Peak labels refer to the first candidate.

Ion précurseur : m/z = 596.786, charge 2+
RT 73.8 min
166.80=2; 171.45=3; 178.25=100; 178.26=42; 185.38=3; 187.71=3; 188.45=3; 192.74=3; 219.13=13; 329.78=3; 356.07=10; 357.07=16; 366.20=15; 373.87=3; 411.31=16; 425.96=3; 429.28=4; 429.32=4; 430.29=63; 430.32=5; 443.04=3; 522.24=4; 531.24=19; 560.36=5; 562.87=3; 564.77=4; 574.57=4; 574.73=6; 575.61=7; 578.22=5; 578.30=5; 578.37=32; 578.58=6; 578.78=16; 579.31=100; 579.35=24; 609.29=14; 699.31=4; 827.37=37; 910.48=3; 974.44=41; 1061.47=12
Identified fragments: 219.13 (y2), 366.20 (y3), 609.29 (y6), 699.31 (b6), 827.37 (b8), 974.44 (b9), 1061.47 (b10)
Best match: FPNPQDGAFSL, almost certain, 99%
Protein: BLOC-3 complex member HPS4 (HPS4, Q9NQG7); Location: 682-692; Stretches of unproven order: F1-Q5, G7-A8

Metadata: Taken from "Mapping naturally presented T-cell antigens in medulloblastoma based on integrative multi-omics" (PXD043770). Species: Homo sapiens. Sample details: material: brain tumor tissue; clinical group: medulloblastoma; extract: HLA class I immunoprecipitation (W6/32). There was no protease digestion in this experiment. Recorded with CID fragmentation (instrument: Orbitrap Fusion Lumos).